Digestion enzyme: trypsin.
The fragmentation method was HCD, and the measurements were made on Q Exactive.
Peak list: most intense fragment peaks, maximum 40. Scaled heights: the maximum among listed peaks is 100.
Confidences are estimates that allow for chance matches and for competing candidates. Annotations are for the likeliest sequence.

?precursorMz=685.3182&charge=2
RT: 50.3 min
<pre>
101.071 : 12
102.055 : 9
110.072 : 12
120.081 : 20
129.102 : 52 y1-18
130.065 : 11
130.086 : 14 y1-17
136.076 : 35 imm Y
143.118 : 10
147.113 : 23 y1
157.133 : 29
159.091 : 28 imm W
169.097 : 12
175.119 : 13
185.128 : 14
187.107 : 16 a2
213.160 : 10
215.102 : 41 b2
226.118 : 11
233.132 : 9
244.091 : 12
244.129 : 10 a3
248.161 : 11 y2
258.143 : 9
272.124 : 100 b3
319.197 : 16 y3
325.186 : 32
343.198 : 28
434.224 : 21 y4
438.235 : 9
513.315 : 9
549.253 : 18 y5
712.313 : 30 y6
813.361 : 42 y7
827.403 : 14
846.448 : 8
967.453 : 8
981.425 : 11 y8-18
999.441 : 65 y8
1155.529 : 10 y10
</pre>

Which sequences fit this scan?
VDGVWTYDDATK
How sure: 0.99

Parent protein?
Immunoglobulin G-binding protein G (spg, P06654, Streptococcus sp.), residues 335 to 346.

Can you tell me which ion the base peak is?
m/z 272.124 is labelled b3, which refers to the first 3 residues (VDG), charge 1+.